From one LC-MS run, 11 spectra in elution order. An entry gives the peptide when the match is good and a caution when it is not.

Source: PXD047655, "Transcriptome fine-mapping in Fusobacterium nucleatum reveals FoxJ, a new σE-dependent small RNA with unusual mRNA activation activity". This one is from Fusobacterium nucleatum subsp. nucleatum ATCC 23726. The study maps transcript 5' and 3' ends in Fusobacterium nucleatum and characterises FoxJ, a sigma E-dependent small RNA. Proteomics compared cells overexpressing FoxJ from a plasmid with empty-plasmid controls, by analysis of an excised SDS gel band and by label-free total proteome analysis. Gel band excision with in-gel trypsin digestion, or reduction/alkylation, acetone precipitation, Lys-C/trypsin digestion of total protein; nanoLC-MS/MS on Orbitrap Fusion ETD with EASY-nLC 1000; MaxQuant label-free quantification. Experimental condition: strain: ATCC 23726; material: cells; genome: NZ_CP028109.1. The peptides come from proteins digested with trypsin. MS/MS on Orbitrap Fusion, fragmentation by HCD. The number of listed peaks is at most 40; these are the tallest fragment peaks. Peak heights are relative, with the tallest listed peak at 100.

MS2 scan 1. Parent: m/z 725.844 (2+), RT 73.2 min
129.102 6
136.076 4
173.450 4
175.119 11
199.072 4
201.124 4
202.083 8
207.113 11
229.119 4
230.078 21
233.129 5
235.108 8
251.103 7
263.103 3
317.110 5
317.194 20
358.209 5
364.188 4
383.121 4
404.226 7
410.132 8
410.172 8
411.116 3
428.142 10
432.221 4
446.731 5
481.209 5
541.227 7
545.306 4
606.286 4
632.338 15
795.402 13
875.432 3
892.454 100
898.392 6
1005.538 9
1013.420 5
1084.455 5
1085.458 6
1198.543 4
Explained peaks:
ion	m/z
Imm-Y	136.076
y1	175.119
b2-H2O	199.072
internal SL	201.124
internal N[+0.9840]N-CO	202.083
internal LD	229.119
internal N[+0.9840]N	230.078
internal YS	251.103
internal SN[+0.9840]N	317.110
y3	317.194
internal YSL	364.188
b4-H2O	428.142
y4	432.221
y8 2+	446.731
b5-H2O	541.227
y5	545.306
y6	632.338
y7	795.402
y8-NH3	875.432
y8	892.454
y9	1005.538
Proposed peptides: {"ESN[+0.9840]NLPYSLDAAR": "tentative, 50%", "ESNN[+0.9840]LPYSLDAAR": "tentative, 45%"}

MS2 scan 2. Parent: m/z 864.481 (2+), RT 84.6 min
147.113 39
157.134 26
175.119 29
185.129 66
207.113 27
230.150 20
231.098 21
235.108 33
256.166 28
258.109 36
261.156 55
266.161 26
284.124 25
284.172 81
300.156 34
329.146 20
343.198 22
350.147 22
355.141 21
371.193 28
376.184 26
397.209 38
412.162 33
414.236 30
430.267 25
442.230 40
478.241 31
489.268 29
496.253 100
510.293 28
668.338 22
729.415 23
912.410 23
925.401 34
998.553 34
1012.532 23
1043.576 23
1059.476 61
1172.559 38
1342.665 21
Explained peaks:
ion	m/z
y1	147.113
b2	230.150
y2	261.156
y3	376.184
y4	489.268
b7	729.415
y9	998.553
b10	1012.532
Proposed peptides: {"KTGELLSPGEIIIDNK picked at isotope +1": "fair, 80%"}

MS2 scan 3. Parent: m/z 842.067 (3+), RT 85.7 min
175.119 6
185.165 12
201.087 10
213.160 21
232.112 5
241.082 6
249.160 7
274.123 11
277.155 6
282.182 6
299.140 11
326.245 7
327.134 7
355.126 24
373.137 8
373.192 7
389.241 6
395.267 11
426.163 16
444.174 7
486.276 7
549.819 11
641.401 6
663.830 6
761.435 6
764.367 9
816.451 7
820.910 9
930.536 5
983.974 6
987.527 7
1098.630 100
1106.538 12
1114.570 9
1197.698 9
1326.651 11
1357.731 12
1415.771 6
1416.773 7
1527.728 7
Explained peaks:
ion	m/z
b2-H2O	241.082
b3-H2O	355.126
b3	373.137
b4-H2O	426.163
b4	444.174
y11 2+	663.830
y6	761.435
y14 2+	764.367
y15 2+	820.910
y17 2+	983.974
y9	1114.570
y11	1326.651
y14	1527.728
Proposed peptides: {"EENAIYYLGGSPDSEHMRDVLK picked at isotope +1": "good, 90%"}
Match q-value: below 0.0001

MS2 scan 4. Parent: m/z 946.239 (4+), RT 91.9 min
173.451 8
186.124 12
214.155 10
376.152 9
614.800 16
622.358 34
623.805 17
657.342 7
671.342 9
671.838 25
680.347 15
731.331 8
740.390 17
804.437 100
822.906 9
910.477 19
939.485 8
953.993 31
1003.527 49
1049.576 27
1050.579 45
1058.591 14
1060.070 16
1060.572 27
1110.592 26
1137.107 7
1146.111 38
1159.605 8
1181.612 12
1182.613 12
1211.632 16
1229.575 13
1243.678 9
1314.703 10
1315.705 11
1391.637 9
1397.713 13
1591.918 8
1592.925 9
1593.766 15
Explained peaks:
ion	m/z
a2	214.155
b12-H2O 2+	614.800
b12 2+	623.805
b13-H2O 2+	671.342
b13-NH3 2+	671.838
b13 2+	680.347
y14 2+	804.437
b16-H2O 2+	822.906
y16 2+	910.477
y17 2+	953.993
y18 2+	1003.527
y19 2+	1060.070
y19 2+ iso1	1060.572
y20 2+	1110.592
y21-H2O 2+	1137.107
y21 2+	1146.111
y22 2+	1211.632
b12-NH3	1229.575
y12	1314.703
y12 iso1	1315.705
Proposed peptides: {"QLGM[+15.9949]TRPAFGGNLMATIVSPDHRPQMATVRPGVMK picked at isotope +1": "good, 90%"}
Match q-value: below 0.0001

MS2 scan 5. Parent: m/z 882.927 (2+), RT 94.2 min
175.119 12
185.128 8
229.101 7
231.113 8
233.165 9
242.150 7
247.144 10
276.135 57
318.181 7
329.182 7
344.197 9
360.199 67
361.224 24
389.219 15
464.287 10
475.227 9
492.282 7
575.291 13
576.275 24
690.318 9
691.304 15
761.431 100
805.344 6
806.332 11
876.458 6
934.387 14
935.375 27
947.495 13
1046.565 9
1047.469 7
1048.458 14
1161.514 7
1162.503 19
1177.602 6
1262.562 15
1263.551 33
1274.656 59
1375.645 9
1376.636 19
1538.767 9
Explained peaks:
ion	m/z
y1	175.119
b3	276.135
internal GFI	318.181
internal LTN	329.182
y4	360.199
a4	361.224
b4	389.219
y5	475.227
y6	576.275
y7	691.304
y8	806.332
y9	935.375
y10	1048.458
y11	1162.503
y12	1263.551
y13	1376.636
Proposed peptides: {"AGFILTNIEDDTN[+0.9840]GAGR": "firm, 99%"}
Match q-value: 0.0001

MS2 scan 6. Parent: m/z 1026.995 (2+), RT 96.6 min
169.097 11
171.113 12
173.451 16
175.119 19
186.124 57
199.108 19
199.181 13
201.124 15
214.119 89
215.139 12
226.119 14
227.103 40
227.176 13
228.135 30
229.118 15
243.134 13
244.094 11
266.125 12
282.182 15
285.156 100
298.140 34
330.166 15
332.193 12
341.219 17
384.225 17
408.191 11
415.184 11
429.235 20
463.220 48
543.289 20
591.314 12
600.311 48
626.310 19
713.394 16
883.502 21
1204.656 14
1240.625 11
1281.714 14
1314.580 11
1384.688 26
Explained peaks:
ion	m/z
a2	186.124
b2	214.119
b3	285.156
internal PEA	298.140
b4	384.225
y4	463.220
y5	591.314
Proposed peptides: {"NVAVFDTAFHQTMKPEAF": "good, 85%"}
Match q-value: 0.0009

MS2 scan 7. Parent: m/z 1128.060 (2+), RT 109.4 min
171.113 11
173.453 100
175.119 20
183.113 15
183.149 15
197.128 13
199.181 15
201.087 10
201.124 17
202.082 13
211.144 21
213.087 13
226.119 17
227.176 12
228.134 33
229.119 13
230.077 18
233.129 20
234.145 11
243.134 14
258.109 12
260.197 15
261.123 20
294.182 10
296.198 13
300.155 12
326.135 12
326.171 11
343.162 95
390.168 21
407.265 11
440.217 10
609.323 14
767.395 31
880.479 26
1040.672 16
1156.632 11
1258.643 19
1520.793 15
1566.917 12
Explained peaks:
ion	m/z
b2	228.134
y2	260.197
b3-NH3	326.135
b3	343.162
y3	407.265
internal YYI	440.217
y5	609.323
y7	767.395
y8	880.479
y10	1156.632
Proposed peptides: {"LNDIYNSNYYIIGTSDFIK picked at isotope +2": "good, 95%"}
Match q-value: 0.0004

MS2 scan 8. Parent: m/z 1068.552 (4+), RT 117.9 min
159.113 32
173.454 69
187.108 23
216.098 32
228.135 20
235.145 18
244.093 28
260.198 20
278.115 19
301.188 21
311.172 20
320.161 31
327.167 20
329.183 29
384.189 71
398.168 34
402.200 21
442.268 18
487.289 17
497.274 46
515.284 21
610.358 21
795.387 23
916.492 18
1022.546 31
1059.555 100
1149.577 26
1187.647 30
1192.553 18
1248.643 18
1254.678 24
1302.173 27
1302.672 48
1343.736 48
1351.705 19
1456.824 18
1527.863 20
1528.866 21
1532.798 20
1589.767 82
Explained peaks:
ion	m/z
a2	216.098
b2	244.093
a3	329.183
y24 2+	1302.173
y11-NH3	1302.672
y25 2+	1351.705
Proposed peptides: {"ENINYPNADIYFLVGGTQTNTTVISHSLRPYEAVIAC[+57.0215]K picked at isotope +2": "tentative, 45%", "TVTSTLNTTELNKLGVSTVVGLDMNSSSTSTGRSDTQINLK picked at isotope +1": "speculative, 10%", "ENIN[+0.9840]YPNADIYFLVGGTQTNTTVISHSLRPYEAVIAC[+57.0215]K picked at isotope +1": "speculative, 5%", "ENINYPN[+0.9840]ADIYFLVGGTQTNTTVISHSLRPYEAVIAC[+57.0215]K picked at isotope +1": "speculative, 5%"}

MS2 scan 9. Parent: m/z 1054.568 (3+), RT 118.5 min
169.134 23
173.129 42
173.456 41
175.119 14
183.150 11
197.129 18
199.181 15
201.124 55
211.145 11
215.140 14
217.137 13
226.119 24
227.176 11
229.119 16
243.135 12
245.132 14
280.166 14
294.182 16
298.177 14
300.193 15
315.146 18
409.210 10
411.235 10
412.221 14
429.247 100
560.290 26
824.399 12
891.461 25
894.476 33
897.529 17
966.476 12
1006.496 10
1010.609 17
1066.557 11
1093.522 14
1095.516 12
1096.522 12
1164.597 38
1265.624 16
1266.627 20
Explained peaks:
ion	m/z
a2	217.137
b2	245.132
y4-H2O	411.235
y4-NH3	412.221
y4	429.247
y5	560.290
y7	824.399
b8	897.529
y9	966.476
b9	1010.609
y10	1095.516
y10 iso1	1096.522
y12	1265.624
y12 iso1	1266.627
Proposed peptides: {"LMLKPNSILIDVGAGTGTIGIEAATYMPQGK picked at isotope +2": "good, 90%"}
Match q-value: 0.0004

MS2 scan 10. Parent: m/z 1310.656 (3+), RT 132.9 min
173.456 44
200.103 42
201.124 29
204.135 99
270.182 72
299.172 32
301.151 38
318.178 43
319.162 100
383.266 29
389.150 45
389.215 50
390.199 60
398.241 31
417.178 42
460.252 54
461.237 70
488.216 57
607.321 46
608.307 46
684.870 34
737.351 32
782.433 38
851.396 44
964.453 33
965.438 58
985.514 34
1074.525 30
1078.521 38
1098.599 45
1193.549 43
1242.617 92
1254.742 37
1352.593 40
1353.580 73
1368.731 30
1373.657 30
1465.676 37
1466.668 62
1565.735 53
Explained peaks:
ion	m/z
internal AQ	200.103
internal TV	201.124
y2	204.135
b3	270.182
internal IGAG	299.172
y3-H2O	301.151
y3	319.162
b4	383.266
internal LC[+57.0215]D	389.150
y4	390.199
y5	461.237
internal VLC[+57.0215]D	488.216
y6	608.307
y7	737.351
y8	851.396
y9	965.438
y10	1078.521
y11	1193.549
y12	1353.580
y13	1466.668
y14	1565.735
Proposed peptides: {"VGIIGAGTM[+15.9949]GAGIAQAFAQTEGFTVVLC[+57.0215]DINNEFAAN[+0.9840]GK": "good, 90%"}

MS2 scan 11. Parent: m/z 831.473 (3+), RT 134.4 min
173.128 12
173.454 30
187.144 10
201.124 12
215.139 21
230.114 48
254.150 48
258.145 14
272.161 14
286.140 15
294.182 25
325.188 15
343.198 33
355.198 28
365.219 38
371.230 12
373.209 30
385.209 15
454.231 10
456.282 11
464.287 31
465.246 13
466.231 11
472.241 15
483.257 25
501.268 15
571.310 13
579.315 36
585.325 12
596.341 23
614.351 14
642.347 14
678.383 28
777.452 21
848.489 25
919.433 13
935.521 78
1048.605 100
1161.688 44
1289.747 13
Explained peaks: no assignments
Proposed peptides: none found